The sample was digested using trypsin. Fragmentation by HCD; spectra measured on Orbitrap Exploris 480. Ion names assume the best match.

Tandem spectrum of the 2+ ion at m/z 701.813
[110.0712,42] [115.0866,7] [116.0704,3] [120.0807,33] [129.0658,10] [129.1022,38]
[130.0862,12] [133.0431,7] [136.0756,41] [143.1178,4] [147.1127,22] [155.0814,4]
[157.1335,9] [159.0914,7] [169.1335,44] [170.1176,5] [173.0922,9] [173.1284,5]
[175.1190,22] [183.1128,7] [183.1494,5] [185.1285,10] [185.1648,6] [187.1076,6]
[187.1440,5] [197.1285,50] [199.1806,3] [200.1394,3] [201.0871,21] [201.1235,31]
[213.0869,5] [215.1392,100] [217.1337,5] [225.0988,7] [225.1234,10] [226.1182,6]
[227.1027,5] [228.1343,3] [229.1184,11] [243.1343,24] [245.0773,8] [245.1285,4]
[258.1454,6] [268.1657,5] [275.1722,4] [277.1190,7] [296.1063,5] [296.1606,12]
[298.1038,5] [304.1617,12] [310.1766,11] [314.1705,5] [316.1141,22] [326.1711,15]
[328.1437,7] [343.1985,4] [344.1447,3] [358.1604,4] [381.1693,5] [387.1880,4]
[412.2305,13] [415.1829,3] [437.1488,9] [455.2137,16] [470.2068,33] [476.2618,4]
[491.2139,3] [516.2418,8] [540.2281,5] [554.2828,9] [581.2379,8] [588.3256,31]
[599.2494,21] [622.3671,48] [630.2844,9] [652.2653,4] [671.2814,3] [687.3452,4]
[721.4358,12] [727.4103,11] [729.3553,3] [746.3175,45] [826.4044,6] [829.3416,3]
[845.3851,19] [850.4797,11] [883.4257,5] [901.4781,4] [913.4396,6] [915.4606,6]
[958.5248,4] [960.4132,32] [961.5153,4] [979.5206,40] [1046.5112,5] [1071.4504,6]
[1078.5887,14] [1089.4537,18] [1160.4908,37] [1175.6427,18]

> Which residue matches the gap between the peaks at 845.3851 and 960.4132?
Delta = 115.0281; match: aspartate (D) (residue mass 115.0269).

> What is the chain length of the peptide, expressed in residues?
11 residues long.

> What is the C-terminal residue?
Lysine [K].

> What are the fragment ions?
F immonium = 120.0807 | y(1)-H2O+ = 129.1022 | y(1)-NH3+ = 130.0862 | C(cam) immonium = 133.0431 | Y immonium = 136.0756 | y(1)+ = 147.1127 | a(2)+ = 215.1392 | b(2)-H2O+ = 225.1234 | b(2)+ = 243.1343 | b(3)-H2O+ = 296.1606 | int(AED-H2O) = 298.1038 | y(2)+ = 310.1766 | b(3)+ = 314.1705 | int(AED) = 316.1141 | int(EDV) = 344.1447 | int(AEDV) = 415.1829 | int(FEC(cam)) = 437.1488 | y(3)+ = 470.2068 | int(EDVF) = 491.2139 | b(5)-H2O+ = 540.2281 | y(4)-H2O+ = 581.2379 | y(4)+ = 599.2494 | y(5)+ = 746.3175 | y(6)+ = 845.3851 | y(7)+ = 960.4132 | y(8)-H2O+ = 1071.4504 | y(8)+ = 1089.4537 | y(9)+ = 1160.4908

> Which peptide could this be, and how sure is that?
EIAEDVFEC(cam)YK
Match confidence: 99%

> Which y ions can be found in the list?
y1, y2, y3, y4, y5, y6, y7, y8 and y9.